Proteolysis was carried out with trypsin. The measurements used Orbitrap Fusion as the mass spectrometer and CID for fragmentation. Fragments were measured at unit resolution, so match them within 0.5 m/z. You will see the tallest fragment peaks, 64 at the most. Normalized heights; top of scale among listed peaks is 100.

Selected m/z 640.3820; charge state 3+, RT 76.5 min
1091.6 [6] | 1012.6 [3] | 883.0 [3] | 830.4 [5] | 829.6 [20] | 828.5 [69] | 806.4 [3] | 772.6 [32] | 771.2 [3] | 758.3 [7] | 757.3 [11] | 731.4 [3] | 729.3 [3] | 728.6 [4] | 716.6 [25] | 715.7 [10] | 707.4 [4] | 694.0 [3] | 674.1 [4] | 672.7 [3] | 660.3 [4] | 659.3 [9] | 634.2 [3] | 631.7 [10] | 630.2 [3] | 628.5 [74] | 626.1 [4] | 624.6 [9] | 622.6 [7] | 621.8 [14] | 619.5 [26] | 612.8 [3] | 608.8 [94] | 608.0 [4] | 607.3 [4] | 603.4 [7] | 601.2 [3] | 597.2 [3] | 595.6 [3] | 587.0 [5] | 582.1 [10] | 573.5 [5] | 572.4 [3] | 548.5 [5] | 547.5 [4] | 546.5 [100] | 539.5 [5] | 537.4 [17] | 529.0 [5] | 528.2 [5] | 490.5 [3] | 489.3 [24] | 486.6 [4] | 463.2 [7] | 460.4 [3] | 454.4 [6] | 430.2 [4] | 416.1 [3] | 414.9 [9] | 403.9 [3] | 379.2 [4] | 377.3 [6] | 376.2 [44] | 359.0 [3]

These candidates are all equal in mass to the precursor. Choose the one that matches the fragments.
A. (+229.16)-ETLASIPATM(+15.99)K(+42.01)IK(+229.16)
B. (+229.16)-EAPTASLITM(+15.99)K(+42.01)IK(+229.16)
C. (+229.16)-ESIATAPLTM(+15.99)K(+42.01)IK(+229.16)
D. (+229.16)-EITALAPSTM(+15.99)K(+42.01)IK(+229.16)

Final answer: D, (+229.16)-EITALAPSTM(+15.99)K(+42.01)IK(+229.16). b and y ions matched: 14 for A, 12 for B, 12 for C and 17 for D.

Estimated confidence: 99%
Ions assigned:
376.2  y1
489.3  y2
659.3  y3
806.4  y4
1091.6  y7
546.5  y7²⁺
582.1  y8²⁺
757.3  b5
828.5  b6
414.9  b6²⁺
1012.6  b8
772.6  b12²⁺
537.4  y7-H2O²⁺
621.8  b10-H2O²⁺
715.7  b11²⁺ or y11-H2O²⁺
377.3  y1 iso1
660.3  y3 iso1
758.3  b5 iso1
829.6  b6 iso1